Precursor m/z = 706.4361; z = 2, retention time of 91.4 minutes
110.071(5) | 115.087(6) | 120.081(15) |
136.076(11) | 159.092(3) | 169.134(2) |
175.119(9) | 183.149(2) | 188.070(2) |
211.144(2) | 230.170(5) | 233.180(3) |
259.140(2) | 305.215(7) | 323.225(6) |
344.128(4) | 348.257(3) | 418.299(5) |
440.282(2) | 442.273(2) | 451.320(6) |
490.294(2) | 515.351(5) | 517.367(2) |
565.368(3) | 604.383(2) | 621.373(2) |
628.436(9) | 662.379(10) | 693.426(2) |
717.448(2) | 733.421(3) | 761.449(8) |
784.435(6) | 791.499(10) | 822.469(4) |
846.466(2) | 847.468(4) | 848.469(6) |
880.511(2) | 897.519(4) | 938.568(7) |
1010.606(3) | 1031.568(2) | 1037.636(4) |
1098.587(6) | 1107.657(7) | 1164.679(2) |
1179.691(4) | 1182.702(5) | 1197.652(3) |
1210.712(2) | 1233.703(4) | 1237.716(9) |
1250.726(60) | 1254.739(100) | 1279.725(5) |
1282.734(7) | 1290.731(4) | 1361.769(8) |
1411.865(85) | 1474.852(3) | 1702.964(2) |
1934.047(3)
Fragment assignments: y1 +R (175.119) | y5 (621.373) | y6 +Y (784.435) | y7 +I (897.519) | y8 +L (1010.606) | b2 +[TMTpro]-PL (515.351) | b3 +I (628.436) | b4 +Y (791.499) | b5 +F (938.568) | b6 +V (1037.636) | y2-NH3 (259.140) | parent (1411.865) | imm. F (120.081) | imm. Y (136.076) | tag ion (305.215)
Rank 1: [TMTpro]-PLIYFVVTR (0.95)
Modifications: a TMTpro tag on the N-terminus
Mass error: +1.2 ppm
Intensity explained: 34%
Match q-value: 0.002
Order taken from the database: V7-T8

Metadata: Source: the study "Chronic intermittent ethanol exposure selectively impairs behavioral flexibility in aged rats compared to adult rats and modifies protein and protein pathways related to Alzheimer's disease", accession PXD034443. The sample was taken from Rattus norvegicus. The sample: material: hippocampus; time: aged (70 weeks old at start); tmt mix: ethanol gavage and water gavage rats; fraction: 9. Protein cleavage by trypsin. Recorded on Q Exactive HF.